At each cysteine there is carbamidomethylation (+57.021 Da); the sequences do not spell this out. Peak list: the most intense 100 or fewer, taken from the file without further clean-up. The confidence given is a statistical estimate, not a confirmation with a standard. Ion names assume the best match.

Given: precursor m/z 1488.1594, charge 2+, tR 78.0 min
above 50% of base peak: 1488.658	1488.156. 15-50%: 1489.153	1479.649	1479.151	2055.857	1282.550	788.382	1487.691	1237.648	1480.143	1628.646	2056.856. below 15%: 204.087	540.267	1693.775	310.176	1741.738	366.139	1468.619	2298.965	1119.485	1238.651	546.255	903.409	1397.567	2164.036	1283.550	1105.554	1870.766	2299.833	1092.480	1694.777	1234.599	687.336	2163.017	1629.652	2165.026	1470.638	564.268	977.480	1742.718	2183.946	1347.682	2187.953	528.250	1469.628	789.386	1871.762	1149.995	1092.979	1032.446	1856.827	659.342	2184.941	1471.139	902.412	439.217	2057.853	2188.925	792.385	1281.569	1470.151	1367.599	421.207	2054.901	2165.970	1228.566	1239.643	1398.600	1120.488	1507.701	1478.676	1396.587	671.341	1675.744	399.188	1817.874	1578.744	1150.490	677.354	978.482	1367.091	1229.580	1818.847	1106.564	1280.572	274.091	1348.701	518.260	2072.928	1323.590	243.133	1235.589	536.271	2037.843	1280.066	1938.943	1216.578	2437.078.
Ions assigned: 310.18 y2, 439.22 y3, 540.27 y4, 687.34 y5, 788.38 y6, 903.41 y7, 1032.45 y8, 1119.49 y9, 1282.55 y10, 1397.57 y11, 1468.62 y12, 1628.65 y13, 1741.74 y14, 1870.77 y15, 2055.86 y17, 2183.95 y18, 1092.48 y18²⁺, 2298.97 y19, 1150.00 y19²⁺, 1280.07 y21²⁺, 1323.59 y22²⁺, 1367.09 y23²⁺, 243.13 b2, 564.27 b5, 677.35 b6, 792.39 b7, 977.48 b9, 1105.55 b10, 1234.60 b11, 1347.68 b12, 1507.70 b13, 1578.74 b14, 1693.78 b15, 1856.83 b16, 2072.93 b18, 2187.95 b19, 421.21 y3-H2O, 2037.84 y17-H2O, 2165.97 y18-H2O, 399.19 b4-H2O, 546.26 b5-H2O, 659.34 b6-H2O, 1216.58 b11-H2O, 1675.74 b15-H2O, 2054.90 b18-H2O, 536.27 a5, 1479.15 parent-H2O²⁺, 1488.16 parent²⁺, 789.39 y6 13C, 978.48 b9 13C, 1092.98 y18²⁺ 13C, 1106.56 b10 13C, 1120.49 y9 13C, 1150.49 y19²⁺ 13C, 1280.57 y21²⁺ 13C, 1283.55 y10 13C, 1367.60 y23²⁺ 13C, 1469.63 y12 13C, 1470.64 y12 13C2, 1479.65 parent-H2O²⁺ 13C, 1480.14 parent-H2O²⁺ 13C2, 1488.66 parent²⁺ 13C, 1489.15 parent²⁺ 13C2, 1629.65 y13 13C, 1694.78 b15 13C, 1871.76 y15 13C, 2056.86 y17 13C, 2057.85 y17 13C2, 2184.94 y18 13C
Suggested sequence: ELSSFIDKGQELCADYSEN[+0.9840]TFTEYK
Probability correct: 0.99
PTMs: deamidation on N19; Chemical formula: C130H191N29O49S; Calculated monoisotopic mass: 2974.3066 Da; Error: -0.8 ppm; Matched intensity: 80%; Bond coverage: 22 of 24; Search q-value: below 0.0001; Measured neutral mass: 2974.304 Da

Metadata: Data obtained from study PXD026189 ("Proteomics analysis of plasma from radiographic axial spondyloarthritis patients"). Sampled organism(s): Homo sapiens. The sample: material: depleted plasma; treatment: adalimumab; clinical group: axial spondyloarthritis, non-responder. Cleavage enzyme: trypsin. MS instrument: Q Exactive HF.